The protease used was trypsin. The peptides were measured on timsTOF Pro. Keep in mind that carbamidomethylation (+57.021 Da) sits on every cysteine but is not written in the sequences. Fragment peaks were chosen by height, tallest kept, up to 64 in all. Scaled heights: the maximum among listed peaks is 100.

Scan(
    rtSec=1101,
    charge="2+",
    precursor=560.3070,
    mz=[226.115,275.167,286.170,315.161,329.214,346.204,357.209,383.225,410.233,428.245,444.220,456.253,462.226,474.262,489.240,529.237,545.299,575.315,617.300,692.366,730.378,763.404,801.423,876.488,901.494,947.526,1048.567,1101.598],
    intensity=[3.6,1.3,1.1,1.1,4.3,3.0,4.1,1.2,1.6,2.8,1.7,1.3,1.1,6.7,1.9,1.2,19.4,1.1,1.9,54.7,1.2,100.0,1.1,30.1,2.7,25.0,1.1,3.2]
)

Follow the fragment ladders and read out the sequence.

The neutral mass calculated from the precursor m/z 560.3070 and charge 2+ is 1118.599 Da.

y ladder (C-terminus first), start = water + proton (19.018):
y? 275.167: +256.149 = maybe K + Q; order not shown
y? 346.204: +71.037 = A
y? 474.262: +128.058 = Q
y? 545.299: +71.037 = A
y? 692.366: +147.067 = F
y? 763.404: +71.038 = A
y? 876.488: +113.084 = L/I
y? 947.526: +71.038 = A
y? 1048.567: +101.041 = T
Step from the final y ion to the whole peptide (MH+): 71.04 = A

The b ions, taken from the N-terminus, build up from a proton (1.007):
b? 357.209: +356.202 = unidentified residues
b? 428.245: +71.036 = A
b? 575.315: +147.070 = F

These singly charged ions give only part of the sequence: ATALAFAQA[256.149]. L is written for L/I.

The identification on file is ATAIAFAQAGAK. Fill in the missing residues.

GAK accounts for the 256.149 gap (calc. 256.154).
The whole peptide comes to 1118.608 Da, against 1118.599 measured.

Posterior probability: 99%
Annotation: {"763.404": "y8", "692.366": "y7", "876.488": "y9", "947.526": "y10", "545.299": "y6", "474.262": "y5", "329.214": "a4", "357.209": "b4", "226.115": "b3-H2O", "346.204": "y4", "428.245": "b5", "410.233": "b5-H2O", "275.167": "y3", "1048.567": "y11", "575.315": "b6"}